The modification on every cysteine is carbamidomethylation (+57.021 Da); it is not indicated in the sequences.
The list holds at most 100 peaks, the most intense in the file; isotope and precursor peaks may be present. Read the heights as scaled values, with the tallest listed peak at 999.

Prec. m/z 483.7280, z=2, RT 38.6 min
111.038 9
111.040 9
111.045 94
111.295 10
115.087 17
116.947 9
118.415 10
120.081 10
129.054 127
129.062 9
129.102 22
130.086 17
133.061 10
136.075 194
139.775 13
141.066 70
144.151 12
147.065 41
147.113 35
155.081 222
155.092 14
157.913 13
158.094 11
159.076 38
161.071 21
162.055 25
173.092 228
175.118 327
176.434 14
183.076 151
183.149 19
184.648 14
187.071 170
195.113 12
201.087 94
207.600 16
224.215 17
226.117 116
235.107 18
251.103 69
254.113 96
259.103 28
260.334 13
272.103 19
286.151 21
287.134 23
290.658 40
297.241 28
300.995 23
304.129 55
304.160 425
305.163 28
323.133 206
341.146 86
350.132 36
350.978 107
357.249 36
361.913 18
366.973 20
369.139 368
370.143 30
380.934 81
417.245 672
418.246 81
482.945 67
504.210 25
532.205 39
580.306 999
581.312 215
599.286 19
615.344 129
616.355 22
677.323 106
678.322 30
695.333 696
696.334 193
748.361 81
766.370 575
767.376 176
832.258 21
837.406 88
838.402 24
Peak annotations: 580.306 [y4], 695.333 [y5], 417.245 [y3], 766.370 [y6], 304.160 [y2], 369.139 [b4-H2O], 175.118 [y1], 173.092 [a2], 581.312 [y4 iso1], 136.075 [immonium Y], 696.334 [y5 iso1], 767.376 [y6 iso1], 187.071 [int. AD], 183.076 [b2-H2O], 677.323 [y5-H2O], 254.113 [b3-H2O], 201.087 [b2], 837.406 [y7], 748.361 [y6-H2O], 418.246 [y3 iso1], 290.658 [y4++], 532.205 [b5-H2O], 159.076 [int. AD-CO], 350.132 [int. ADY], 678.322 [y5-H2O iso1], 370.143 [b4-H2O iso1], 305.163 [y2 iso1], 838.402 [y7 iso1], 287.134 [y2-NH3], 286.151 [y2-H2O], 158.094 [y1-NH3]
Best match: EAADYLER (very strong, 99%)
Calculated mass: 965.4454 Da
Backbone bonds with an ion: 7 of 7
Protein: Max dimerization protein 1 (MXD1, Q05195)
Residues: 14-21
Species: Homo sapiens
Measured neutral mass: 965.441 Da
Stretches of unproven order: none

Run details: Biological source: Homo sapiens. Acquired with HCD fragmentation.